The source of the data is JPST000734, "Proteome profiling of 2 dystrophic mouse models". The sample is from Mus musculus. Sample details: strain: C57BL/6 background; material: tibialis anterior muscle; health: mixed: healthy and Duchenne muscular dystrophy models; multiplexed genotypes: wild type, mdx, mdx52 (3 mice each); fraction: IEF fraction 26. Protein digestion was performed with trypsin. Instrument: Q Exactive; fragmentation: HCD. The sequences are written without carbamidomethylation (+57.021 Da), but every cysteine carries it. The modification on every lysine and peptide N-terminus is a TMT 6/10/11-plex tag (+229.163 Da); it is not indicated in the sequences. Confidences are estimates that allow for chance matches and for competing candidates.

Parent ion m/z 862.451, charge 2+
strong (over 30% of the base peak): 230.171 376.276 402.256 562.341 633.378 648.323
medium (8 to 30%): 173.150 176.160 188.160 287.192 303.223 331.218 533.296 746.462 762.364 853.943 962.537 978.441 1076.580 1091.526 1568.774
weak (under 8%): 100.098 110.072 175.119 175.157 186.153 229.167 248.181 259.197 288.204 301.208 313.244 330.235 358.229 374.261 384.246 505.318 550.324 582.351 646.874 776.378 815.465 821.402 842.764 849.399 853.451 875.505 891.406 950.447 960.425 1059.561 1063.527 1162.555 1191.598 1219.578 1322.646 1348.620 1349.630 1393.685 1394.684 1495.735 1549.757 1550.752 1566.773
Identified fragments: 230.171 [whole tag], 303.223 [a1], 331.218 [b1], 374.261 [a2], 376.276 [y1], 384.246 [b2-H2O], 402.256 [b2], 505.318 [y2], 533.296 [b3], 562.341 [y3], 633.378 [y4], 648.323 [b4], 746.462 [y5], 762.364 [b5], 821.402 [a6], 849.399 [b6], 853.451 [precursor-H2O(2+)], 853.943 [precursor-NH3(2+)], 875.505 [y6], 950.447 [a7], 960.425 [b7-H2O], 962.537 [y7], 978.441 [b7], 1059.561 [y8-NH3], 1063.527 [a8], 1076.580 [y8], 1091.526 [b8], 1162.555 [b9], 1191.598 [y9], 1219.578 [b10], 1322.646 [y10], 1348.620 [b11], 1349.630 [b11 iso1], 1393.685 [y11], 1394.684 [y11 iso1]
Proposed peptides:
- TAMDNSEIAGEK (confidence 99%)
Mods: only the fixed ones
Elemental formula: C66[13C]8H124N16[15N]2O26S
Explained intensity: 80%
Bond coverage: 11 of 11
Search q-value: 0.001
From protein: MICOS complex subunit Mic60 (Immt, Q8CAQ8)
Taxon: Mus musculus
Precursor neutral mass: 1722.887 Da